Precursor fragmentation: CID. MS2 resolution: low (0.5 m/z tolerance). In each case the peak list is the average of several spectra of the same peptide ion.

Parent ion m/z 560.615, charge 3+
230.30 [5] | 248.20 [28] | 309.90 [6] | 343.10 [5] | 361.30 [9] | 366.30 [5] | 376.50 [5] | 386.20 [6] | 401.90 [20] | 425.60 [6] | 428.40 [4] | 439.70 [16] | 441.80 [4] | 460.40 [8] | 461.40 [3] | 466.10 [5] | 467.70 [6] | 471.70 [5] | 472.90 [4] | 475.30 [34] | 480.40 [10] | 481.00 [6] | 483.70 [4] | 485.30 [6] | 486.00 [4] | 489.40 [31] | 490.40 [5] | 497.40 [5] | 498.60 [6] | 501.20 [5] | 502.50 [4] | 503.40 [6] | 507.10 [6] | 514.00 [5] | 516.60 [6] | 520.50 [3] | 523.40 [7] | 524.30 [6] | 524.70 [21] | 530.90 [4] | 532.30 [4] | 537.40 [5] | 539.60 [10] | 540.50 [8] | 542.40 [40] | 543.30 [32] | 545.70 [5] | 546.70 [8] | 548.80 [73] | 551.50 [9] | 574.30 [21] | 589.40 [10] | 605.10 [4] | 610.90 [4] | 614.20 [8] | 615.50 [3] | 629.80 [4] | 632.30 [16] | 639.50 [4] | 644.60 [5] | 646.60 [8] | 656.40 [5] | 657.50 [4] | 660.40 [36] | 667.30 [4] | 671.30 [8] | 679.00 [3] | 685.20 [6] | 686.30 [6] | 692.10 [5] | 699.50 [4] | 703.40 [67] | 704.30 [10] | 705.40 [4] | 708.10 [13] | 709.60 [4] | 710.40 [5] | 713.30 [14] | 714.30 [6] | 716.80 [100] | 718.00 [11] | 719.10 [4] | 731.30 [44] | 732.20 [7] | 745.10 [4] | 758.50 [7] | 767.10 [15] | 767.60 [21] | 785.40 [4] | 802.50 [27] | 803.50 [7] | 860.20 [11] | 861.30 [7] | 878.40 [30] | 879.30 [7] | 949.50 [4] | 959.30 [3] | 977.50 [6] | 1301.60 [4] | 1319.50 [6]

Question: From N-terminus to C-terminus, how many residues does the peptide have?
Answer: 14 amino acid residues.

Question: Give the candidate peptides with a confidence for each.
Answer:
1. ENC[Carbamidomethyl]VEVFVENVLTK 99%

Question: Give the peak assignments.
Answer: y2 +TK (248.20), y3 +L (361.30), y4 +V (460.40), y5 +N (574.30), y6 +E (703.40), y7 +V (802.50), y7^2+ (401.90), y8^2+ +F (475.30), y9^2+ +V (524.70), y10^2+ +E (589.40), b5 (632.30), b6 +V (731.30), b7 +F (878.40), b7^2+ (439.70), b8 +V (977.50), b8^2+ (489.40), b11^2+ +ENV (660.40), b12^2+ +L (716.80), b5-H2O (614.20), b6-H2O (713.30), b8-H2O^2+ (480.40), b11-H2O (1301.60), b12-H2O^2+ (708.10), y13-H2O^2+ or b13^2+ (767.10), y6 13C (704.30), b6 13C (732.20), y7 13C (803.50), b7 13C (879.30)

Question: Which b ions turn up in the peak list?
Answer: b5, b6, b7, b8, b11 and b12.

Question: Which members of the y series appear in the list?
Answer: y2, y3, y4, y5, y6, y7, y8, y9 and y10.